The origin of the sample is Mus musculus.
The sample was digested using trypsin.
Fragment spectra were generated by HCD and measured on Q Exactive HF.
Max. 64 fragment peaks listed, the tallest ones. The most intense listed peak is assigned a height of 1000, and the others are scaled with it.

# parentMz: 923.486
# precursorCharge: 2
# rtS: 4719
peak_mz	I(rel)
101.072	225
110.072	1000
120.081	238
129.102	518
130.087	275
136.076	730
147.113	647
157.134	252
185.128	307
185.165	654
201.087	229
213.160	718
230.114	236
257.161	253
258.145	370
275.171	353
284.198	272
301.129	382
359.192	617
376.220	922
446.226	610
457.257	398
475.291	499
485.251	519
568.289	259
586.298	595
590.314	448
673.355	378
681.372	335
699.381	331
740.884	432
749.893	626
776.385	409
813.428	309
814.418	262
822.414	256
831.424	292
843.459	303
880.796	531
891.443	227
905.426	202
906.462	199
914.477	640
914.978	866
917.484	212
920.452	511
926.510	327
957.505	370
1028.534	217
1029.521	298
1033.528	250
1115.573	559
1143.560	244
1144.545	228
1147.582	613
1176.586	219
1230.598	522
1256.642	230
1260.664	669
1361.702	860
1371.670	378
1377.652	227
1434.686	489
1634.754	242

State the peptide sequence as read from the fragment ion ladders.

The precursor's neutral mass is 1844.957 Da, given m/z 923.486 and charge 2+.

Beginning at water plus a proton (19.018), read the y ions from the C-terminus:
y1 147.113: +128.095 = K
y2 275.171: +128.058 = Q
y3 376.220: +101.049 = T
y4 475.291: +99.071 = V
y5 590.314: +115.023 = D
y(n) 920.452: +330.138 = unidentified residues
y(n) 1033.528: +113.076 = L/I
y(n) 1147.582: +114.054 = N
y(n) 1260.664: +113.082 = L/I
y(n) 1361.702: +101.038 = T
From the end of the y ladder to the whole peptide (MH+): 484.26 = unidentified residues

From the N-terminus, the b series, with one proton (1.007) as its origin:
b2 185.128: +184.121 = tentatively A + L/I, order unknown
b4 485.251: +300.123 = tentatively H + Y, or N + W, order unknown
b5 586.298: +101.047 = T
b6 699.381: +113.083 = L/I
b7 813.428: +114.047 = N
b8 926.510: +113.082 = L/I
b9 1029.521: +103.011 = C
b10 1143.560: +114.039 = N
b11 1256.642: +113.082 = L/I
b12 1371.670: +115.028 = D

From these steps alone: (184.121 Da)(300.123 Da)TLNLCNLDVTQK. Mass does not tell L from I, so L stands for either.

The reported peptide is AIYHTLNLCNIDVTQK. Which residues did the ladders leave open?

184.121 = AI (calculated 184.121)
300.123 = YH (calculated 300.122)
Peptide mass: 1844.945 Da (calculated).

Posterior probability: 99%
Peak identities: 101.07 imm. Q; 110.07 imm. H; 129.10 y1-H2O; 130.09 y1-NH3; 136.08 imm. Y; 147.11 y1; 157.13 a2; 185.13 b2; 230.11 internal-TQ; 257.16 y2-H2O; 258.15 y2-NH3; 275.17 y2; 301.13 internal-YH; 359.19 y3-NH3; 376.22 y3; 457.26 a4; 475.29 y4; 485.25 b4; 568.29 b5-H2O; 586.30 b5; 590.31 y5; 681.37 b6-H2O; 699.38 b6; 740.88 y13-H2O++; 749.89 y13++; 813.43 b7; 822.41 y14-H2O++; 831.42 y14++; 914.48 p-H2O++; 914.98 p-NH3++; 920.45 y8; 926.51 b8; 1029.52 b9; 1033.53 y9; 1115.57 a10; 1143.56 b10; 1147.58 y10; 1256.64 b11; 1260.66 y11; 1361.70 y12; 1371.67 b12